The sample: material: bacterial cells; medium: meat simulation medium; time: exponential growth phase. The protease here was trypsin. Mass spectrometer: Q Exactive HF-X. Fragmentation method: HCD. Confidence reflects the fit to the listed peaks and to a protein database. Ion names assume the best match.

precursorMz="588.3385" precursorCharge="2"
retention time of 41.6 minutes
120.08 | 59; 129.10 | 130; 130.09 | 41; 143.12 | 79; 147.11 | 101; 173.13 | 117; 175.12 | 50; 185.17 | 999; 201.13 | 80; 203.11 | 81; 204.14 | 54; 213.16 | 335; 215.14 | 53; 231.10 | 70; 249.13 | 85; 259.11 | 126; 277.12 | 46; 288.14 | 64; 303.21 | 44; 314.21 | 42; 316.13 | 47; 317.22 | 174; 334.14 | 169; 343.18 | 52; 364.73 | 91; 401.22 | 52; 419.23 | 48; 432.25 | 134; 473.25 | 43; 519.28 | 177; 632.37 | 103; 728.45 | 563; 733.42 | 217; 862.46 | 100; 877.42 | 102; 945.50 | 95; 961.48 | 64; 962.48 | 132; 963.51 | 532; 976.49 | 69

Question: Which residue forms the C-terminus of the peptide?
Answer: K, lysine.

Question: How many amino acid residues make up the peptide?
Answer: Its length is 11 residues.

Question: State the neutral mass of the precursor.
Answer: A neutral mass of 1174.662 Da follows from (m/z − 1.00728) × 2.

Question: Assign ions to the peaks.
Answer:
147.11	y1 +K
317.22	y3 +GL
432.25	y4 +N[Deamidated]
519.28	y5 +S
632.37	y6 +L
733.42	y7 +T
862.46	y8 +E
963.51	y9 +T
213.16	b2 +VI
314.21	b3 +T
129.10	y1-18
130.09	y1-17
945.50	y9-18
473.25	y9-18^2
185.17	a2
173.13	LS-28 internal
201.13	LS internal
215.14	IT internal

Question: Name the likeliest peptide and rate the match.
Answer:
#1 VITETLSN[Deamidated]GLK, secure, 99%

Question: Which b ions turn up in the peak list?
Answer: b2 and b3.

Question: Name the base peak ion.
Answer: The peak at m/z 185.17 is assigned to a2, which represents the first 2 residues (VI), charge 1+, minus CO.

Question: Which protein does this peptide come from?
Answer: Insulinase family protein (KII88_03210, A0AB35FYA7, Leuconostoc gelidum), residues 13 to 23 (shared; other genes: 2).